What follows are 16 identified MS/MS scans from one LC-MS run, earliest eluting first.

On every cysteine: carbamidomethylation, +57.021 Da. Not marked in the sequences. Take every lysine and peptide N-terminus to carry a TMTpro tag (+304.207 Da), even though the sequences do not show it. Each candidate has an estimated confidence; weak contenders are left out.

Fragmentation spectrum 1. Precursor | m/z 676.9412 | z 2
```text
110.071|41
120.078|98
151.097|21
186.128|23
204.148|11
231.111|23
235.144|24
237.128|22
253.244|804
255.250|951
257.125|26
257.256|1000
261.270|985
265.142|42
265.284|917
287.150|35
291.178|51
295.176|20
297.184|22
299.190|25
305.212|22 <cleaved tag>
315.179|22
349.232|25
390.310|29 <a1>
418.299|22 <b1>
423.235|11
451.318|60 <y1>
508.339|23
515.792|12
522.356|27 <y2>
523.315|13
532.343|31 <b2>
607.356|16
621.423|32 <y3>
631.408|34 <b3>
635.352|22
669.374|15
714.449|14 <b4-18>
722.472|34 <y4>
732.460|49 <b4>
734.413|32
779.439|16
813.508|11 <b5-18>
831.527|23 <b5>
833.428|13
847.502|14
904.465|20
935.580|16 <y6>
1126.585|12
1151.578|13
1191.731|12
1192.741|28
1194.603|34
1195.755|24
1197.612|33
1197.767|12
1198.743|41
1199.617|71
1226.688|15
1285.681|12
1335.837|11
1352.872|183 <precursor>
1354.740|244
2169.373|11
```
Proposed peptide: INVTVAK (fairly confident)
Modified residues: only the fixed ones; Calculated monoisotopic mass: 1351.8684 Da; Intensity explained: 9%

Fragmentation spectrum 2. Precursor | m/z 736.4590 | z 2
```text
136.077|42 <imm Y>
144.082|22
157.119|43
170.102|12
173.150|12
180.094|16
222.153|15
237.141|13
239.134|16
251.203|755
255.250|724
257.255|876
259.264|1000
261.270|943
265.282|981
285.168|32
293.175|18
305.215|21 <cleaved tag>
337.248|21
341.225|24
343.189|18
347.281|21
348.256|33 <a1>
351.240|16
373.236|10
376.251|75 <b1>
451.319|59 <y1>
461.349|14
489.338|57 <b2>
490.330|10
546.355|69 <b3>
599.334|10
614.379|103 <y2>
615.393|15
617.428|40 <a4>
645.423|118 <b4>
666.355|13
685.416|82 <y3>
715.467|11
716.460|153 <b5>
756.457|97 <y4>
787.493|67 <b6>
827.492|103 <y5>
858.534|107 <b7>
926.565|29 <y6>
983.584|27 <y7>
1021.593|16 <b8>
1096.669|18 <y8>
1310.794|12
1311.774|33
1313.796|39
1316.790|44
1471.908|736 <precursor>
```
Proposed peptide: ALGVAAAYK (confident)
Modified residues: only the fixed ones; Calculated monoisotopic mass: 1470.9055 Da; Intensity explained: 26%

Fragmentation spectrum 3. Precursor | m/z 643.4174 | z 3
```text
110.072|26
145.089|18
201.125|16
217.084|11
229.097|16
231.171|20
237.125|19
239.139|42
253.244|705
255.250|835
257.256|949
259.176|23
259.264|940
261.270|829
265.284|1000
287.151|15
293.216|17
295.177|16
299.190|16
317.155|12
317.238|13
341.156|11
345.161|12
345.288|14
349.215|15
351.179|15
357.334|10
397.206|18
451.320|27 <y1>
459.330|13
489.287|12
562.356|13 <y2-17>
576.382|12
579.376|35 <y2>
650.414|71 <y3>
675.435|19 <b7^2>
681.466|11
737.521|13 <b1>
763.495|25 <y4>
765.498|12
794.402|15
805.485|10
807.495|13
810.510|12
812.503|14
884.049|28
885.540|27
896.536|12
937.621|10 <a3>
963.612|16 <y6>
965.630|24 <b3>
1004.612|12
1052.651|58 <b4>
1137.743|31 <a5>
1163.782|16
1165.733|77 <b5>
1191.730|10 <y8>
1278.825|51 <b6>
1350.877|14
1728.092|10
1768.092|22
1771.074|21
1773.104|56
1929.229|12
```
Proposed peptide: KVESLIAQK (fairly confident)
Modified residues: only the fixed ones; Calculated monoisotopic mass: 1927.2288 Da; Intensity explained: 7%

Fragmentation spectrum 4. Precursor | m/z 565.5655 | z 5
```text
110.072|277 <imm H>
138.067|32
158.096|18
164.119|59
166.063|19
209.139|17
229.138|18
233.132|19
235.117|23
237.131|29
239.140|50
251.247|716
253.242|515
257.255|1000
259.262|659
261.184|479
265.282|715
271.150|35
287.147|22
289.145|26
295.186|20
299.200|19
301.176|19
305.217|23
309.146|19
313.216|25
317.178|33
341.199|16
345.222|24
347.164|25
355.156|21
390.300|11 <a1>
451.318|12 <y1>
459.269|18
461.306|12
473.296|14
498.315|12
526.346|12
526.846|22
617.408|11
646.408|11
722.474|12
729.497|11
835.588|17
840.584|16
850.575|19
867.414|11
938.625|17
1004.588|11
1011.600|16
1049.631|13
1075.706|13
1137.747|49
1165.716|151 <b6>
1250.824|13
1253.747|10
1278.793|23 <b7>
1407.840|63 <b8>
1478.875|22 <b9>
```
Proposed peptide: LKGSGNLEAIHVIKK (fairly confident)
Modified residues: only the fixed ones; Calculated monoisotopic mass: 2822.7852 Da; Intensity explained: 10%; From protein: T-complex protein 1 subunit beta (Cct2, G3HZ42)

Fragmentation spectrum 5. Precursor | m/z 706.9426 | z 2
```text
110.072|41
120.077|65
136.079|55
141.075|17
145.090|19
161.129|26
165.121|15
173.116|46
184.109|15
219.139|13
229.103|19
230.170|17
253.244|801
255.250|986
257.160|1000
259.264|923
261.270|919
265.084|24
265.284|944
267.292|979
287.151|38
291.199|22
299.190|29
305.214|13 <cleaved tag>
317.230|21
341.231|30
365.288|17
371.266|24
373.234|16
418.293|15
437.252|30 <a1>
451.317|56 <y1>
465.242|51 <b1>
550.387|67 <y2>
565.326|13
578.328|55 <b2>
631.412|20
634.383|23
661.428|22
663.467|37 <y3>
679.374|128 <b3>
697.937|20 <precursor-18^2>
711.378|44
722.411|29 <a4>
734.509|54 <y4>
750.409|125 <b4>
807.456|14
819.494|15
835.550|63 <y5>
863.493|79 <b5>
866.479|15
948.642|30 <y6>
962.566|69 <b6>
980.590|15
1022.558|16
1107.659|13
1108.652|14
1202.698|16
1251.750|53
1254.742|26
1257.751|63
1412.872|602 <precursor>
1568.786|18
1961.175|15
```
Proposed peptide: CLTALVK (fairly confident)
Modified residues: only the fixed ones; Calculated monoisotopic mass: 1411.8718 Da; Intensity explained: 17%

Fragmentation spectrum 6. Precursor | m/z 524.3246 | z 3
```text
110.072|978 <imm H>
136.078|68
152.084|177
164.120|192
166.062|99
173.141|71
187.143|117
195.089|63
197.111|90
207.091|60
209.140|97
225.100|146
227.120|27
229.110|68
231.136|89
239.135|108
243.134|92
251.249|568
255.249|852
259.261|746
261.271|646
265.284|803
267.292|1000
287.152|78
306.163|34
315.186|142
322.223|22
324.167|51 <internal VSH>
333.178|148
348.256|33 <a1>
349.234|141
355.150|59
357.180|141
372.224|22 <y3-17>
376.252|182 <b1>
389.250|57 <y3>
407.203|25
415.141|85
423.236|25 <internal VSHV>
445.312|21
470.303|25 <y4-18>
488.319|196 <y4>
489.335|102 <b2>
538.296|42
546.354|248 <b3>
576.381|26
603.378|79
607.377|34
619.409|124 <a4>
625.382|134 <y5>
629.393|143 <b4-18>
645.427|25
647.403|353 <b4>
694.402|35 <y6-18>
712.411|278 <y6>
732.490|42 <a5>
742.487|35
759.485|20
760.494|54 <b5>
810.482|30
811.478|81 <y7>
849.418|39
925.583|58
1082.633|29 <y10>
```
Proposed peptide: ALGTLVSHVTLR (confident)
Modified residues: only the fixed ones; Calculated monoisotopic mass: 1569.9527 Da; Intensity explained: 30%

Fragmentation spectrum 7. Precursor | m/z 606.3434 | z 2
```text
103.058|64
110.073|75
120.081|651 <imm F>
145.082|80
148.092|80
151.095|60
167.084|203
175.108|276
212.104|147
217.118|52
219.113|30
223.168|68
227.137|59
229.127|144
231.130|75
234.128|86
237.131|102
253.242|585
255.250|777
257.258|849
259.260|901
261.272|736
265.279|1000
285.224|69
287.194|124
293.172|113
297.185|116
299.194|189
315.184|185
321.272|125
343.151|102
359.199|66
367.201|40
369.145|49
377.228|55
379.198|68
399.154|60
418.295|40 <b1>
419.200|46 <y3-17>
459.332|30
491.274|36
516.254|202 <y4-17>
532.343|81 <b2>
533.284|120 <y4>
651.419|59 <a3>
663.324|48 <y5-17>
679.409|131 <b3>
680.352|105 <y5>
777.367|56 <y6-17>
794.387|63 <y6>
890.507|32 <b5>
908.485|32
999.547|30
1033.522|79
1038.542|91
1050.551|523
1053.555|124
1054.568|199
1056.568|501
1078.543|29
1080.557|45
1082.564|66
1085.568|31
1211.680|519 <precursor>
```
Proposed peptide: INFPNFR (fairly confident)
Modified residues: only the fixed ones; Calculated monoisotopic mass: 1210.6783 Da; Intensity explained: 18%; From protein: MICOS complex subunit MIC13 (Micos13, G3HCJ0)

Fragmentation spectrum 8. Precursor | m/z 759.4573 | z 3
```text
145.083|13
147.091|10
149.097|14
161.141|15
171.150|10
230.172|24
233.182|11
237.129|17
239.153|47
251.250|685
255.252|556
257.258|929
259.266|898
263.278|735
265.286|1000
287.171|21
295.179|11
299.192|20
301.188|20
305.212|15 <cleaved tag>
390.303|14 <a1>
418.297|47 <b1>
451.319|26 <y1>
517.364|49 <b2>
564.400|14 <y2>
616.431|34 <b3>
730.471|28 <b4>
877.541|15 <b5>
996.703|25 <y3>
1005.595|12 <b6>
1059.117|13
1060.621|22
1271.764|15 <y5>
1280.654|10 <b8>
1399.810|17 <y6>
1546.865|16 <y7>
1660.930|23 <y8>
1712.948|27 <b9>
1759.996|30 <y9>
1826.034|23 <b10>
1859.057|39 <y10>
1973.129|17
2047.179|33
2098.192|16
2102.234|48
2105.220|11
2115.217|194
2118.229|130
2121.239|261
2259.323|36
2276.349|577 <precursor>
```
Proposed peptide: LVVNFQCDKLK (fairly confident)
Modified residues: only the fixed ones; Calculated monoisotopic mass: 2275.3544 Da; Intensity explained: 15%; From protein: Protein-glutamine gamma-glutamyltransferase 2 (Tgm2, G3GXZ0)

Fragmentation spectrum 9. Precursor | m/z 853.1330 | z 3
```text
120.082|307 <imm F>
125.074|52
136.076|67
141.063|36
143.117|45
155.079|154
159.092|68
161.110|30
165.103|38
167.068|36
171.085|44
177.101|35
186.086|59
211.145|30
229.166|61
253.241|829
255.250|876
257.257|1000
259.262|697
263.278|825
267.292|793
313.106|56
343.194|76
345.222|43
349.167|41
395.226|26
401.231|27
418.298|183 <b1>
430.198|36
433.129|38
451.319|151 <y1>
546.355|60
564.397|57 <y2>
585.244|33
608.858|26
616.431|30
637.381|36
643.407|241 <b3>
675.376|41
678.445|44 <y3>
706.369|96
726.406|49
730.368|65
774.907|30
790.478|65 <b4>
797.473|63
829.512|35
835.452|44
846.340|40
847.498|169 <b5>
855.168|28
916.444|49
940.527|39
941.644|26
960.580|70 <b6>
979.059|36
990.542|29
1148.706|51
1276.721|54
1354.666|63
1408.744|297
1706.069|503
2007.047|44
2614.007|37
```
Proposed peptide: LPQFGISTPGSDLDM[Oxidation]NIK (fairly confident)
Modified residues: oxidation on M15; Calculated monoisotopic mass: 2556.3755 Da; Intensity explained: 14%

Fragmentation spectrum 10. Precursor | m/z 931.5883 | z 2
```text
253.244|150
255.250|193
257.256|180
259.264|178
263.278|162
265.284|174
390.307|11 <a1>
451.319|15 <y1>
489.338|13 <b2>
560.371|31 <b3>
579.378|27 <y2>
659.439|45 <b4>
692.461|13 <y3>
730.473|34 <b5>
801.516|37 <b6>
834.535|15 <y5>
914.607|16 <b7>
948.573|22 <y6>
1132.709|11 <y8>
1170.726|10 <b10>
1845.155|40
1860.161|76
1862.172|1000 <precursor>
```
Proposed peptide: LAAVAAINAAIQK (fairly confident)
Modified residues: only the fixed ones; Calculated monoisotopic mass: 1861.1646 Da; Intensity explained: 53%

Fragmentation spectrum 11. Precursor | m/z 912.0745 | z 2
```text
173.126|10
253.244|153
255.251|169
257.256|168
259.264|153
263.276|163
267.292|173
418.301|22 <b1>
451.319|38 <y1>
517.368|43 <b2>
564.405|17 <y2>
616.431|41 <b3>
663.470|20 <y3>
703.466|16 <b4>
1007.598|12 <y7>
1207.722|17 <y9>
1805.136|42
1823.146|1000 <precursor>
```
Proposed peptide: LVVSLGTADVLK (fairly confident)
Modified residues: only the fixed ones; Calculated monoisotopic mass: 1822.1425 Da; Intensity explained: 54%

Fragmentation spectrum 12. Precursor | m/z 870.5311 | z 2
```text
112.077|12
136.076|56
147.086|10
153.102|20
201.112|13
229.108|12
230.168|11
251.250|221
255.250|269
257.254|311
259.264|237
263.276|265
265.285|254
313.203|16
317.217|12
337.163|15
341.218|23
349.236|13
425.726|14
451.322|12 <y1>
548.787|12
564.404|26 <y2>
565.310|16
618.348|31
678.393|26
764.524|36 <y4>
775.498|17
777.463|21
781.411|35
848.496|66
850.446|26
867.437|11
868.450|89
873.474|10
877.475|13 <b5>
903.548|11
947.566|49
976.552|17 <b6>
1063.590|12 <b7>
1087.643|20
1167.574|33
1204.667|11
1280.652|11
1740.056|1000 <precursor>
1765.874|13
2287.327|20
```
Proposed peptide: GLECLVSILK (fairly confident)
Modified residues: only the fixed ones; Calculated monoisotopic mass: 1739.0512 Da; Intensity explained: 33%

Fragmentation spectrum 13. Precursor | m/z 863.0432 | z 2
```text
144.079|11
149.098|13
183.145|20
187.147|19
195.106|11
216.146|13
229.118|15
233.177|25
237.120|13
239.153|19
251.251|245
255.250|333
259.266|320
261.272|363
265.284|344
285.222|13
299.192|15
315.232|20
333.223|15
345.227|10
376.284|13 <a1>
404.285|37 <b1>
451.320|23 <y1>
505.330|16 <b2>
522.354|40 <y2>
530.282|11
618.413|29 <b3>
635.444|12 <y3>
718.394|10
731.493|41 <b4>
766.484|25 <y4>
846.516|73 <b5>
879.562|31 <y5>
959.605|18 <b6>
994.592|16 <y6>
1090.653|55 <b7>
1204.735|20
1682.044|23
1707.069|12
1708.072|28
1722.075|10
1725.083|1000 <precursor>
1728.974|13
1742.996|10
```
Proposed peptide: VTLLDIMIAK (fairly confident)
Modified residues: only the fixed ones; Calculated monoisotopic mass: 1724.0767 Da; Intensity explained: 42%

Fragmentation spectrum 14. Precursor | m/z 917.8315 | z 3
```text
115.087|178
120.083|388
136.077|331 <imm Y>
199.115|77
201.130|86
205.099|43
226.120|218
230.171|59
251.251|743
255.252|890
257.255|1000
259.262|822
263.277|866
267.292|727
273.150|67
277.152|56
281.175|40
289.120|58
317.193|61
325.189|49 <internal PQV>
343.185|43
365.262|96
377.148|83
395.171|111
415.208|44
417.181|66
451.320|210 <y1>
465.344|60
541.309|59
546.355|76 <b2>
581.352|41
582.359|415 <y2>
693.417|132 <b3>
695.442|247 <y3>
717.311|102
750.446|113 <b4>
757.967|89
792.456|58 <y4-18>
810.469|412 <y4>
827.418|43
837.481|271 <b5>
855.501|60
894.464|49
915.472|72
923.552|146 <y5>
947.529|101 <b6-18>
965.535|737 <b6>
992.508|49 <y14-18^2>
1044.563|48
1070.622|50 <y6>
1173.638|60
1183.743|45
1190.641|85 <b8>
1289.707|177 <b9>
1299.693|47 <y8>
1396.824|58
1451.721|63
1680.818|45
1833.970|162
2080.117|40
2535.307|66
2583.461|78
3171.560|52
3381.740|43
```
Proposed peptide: LQFGSQPQVYNDFLDIMK (confident)
Modified residues: only the fixed ones; Calculated monoisotopic mass: 2750.4599 Da; Intensity explained: 31%; From protein: Paired amphipathic helix protein Sin3a (Sin3a, G3H0F0)

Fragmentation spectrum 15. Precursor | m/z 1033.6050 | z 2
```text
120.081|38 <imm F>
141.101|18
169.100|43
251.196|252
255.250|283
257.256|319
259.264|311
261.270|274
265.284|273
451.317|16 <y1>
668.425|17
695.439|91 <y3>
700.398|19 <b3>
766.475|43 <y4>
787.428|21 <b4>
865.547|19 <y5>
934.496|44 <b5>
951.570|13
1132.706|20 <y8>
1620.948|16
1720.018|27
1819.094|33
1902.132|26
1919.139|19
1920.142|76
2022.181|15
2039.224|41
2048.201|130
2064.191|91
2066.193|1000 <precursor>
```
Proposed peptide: TFFSFPAVVAPFK (fairly confident)
Modified residues: only the fixed ones; Calculated monoisotopic mass: 2065.1898 Da; Intensity explained: 37%

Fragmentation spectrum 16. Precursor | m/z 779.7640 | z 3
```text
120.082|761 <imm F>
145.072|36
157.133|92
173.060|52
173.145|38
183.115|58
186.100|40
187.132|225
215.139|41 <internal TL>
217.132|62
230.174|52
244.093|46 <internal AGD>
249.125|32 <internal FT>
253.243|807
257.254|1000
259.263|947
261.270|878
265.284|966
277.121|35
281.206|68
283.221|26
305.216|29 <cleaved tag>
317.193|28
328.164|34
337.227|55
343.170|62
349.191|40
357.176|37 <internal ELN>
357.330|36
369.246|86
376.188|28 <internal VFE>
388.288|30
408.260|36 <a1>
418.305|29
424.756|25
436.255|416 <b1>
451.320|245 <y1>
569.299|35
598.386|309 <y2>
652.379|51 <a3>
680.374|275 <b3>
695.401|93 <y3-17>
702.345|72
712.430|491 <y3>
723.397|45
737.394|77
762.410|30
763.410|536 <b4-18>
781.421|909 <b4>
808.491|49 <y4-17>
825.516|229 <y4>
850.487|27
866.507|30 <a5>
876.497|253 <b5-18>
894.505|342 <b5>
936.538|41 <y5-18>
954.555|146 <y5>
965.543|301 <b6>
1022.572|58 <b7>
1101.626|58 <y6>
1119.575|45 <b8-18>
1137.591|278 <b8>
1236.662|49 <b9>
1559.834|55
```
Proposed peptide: MPFTLAGDVFELNFK (confident)
Modified residues: only the fixed ones; Calculated monoisotopic mass: 2336.2736 Da; Intensity explained: 50%

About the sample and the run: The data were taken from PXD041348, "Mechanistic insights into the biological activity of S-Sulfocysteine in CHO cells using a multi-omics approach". Material from Cricetulus griseus was analysed. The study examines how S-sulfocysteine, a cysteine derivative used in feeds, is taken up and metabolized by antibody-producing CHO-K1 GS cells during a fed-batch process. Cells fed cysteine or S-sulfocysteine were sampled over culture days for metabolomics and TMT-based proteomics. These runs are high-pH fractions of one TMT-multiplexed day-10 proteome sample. Experimental condition: run type: fraction series; strain: CHO-K1 GS; material: cells; extract: tryptic peptides, high pH reversed-phase fraction; fraction: fraction 4. Proteins were subjected to digestion with trypsin. Measured on timsTOF Pro.